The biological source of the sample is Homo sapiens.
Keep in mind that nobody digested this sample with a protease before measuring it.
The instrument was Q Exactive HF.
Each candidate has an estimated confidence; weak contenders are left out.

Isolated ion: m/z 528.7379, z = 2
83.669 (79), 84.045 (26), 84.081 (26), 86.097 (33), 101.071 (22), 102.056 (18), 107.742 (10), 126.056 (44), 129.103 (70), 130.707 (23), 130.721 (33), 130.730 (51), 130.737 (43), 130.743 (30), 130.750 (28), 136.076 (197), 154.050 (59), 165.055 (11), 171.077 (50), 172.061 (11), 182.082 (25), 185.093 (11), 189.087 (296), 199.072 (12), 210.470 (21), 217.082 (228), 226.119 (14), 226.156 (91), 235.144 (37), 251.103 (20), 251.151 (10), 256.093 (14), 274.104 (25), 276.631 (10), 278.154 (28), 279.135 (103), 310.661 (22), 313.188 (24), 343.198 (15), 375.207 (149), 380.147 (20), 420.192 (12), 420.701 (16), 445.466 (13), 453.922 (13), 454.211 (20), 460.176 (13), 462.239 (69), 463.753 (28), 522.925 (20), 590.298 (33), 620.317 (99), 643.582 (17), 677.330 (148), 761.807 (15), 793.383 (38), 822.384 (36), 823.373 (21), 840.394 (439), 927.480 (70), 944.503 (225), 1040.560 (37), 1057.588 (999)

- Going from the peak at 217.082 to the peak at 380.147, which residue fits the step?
  gap=163.065; residue=tyrosine (Y); residue mass=163.063

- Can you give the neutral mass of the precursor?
  That works out to 1055.461 Da: (m/z − 1.00728) × 2.

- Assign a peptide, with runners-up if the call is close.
  SEYSQSPKM
Chance of being right: 99%

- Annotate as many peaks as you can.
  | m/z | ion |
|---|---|
| 84.045 | imm(E-H2O) |
| 84.081 | imm(K-NH3) |
| 101.071 | imm(Q) |
| 102.056 | imm(E) |
| 136.076 | imm(Y) |
| 189.087 | a2 |
| 199.072 | b2-H2O |
| 217.082 | b2 |
| 278.154 | y2 |
| 313.188 | internal SPK |
| 375.207 | y3 |
| 380.147 | b3 |
| 420.701 | y7²⁺ |
| 454.211 | b8²⁺ |
| 462.239 | y4 |
| 590.298 | y5 |
| 677.330 | y6 |
| 822.384 | y7-H2O |
| 823.373 | y7-NH3 |
| 840.394 | y7 |

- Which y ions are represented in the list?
  y2, y3, y4, y5, y6 and y7.

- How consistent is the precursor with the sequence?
  Theoretical m/z 528.7370; mass error +1.8 ppm.

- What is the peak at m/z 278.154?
  That's y2 at m/z 278.154, in other words the last 2 residues (KM), charge 1+.

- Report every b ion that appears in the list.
  b2, b3 and b8.